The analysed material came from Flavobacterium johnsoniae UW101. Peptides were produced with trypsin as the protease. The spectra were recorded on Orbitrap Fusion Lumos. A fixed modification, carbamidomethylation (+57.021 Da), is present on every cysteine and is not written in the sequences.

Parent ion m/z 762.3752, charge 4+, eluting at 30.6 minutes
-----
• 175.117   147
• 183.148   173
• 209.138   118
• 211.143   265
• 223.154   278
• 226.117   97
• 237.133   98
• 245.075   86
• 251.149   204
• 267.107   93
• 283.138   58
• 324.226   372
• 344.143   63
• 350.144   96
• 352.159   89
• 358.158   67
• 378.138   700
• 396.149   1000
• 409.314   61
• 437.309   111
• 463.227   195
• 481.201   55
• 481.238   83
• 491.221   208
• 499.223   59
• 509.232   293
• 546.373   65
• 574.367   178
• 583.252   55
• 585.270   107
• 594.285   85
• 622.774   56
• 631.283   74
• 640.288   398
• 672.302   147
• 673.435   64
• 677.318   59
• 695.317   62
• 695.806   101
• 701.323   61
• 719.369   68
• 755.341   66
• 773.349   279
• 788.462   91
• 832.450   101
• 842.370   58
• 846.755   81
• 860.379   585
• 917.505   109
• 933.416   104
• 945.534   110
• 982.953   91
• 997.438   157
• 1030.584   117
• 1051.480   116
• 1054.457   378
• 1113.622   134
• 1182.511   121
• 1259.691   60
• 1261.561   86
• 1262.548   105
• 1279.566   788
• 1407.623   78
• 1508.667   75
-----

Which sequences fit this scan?
EEHIPILIHVN(+0.98)ELTQPQGHSTSGSHER
ID confidence: probable

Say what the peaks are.
396.149,b3
1279.566,y12
378.138,b3-H2O
860.379,y8
640.288,y12^2
1054.457,y10
324.226,int IPI
509.232,b4
773.349,y7
223.154,int HI-CO
211.143,int IP
491.221,b4-H2O
251.149,int HI
574.367,int PILIH
183.148,int IP-CO
997.438,y9
175.117,y1
672.302,y6
1182.511,y11
209.138,int HV-CO
1051.480,y19^2
437.309,int IPIL
945.534,b8
585.270,y5
1262.548,y12-NH3
933.416,y17^2
695.806,y13-NH3^2
832.450,b7
237.133,int HV
226.117,int QP
267.107,int EH
982.953,y18^2
352.159,y10^3
1261.561,y12-H2O
245.075,int N(+0.98)E
481.238,a4
846.755,y23^3
1407.623,y13
1508.667,y14
631.283,y12-H2O^2
719.369,b6
358.158,int N(+0.98)EL
755.341,y7-H2O
673.435,int PILIHV
344.143,int VN(+0.98)E
695.317,y13-H2O^2
701.323,y19^3
499.223,y9^2
283.138,int PQG
842.370,y8-H2O
583.252,y11-NH3^2
481.201,int HVN(+0.98)E

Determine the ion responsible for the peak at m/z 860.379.
The ion at m/z 860.379 is y8, corresponding to the last 8 residues (STSGSHER), charge 1+.

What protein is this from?
3-methyl-2-oxobutanoate dehydrogenase (2-methylpropanoyl-transferring) (Fjoh_4512, A5FBA2), residues 275 to 301.

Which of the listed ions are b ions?
b3, b4, b6, b7 and b8.

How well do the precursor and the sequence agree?
Using the theoretical m/z of 762.3799, one obtains an error of -6.1 ppm.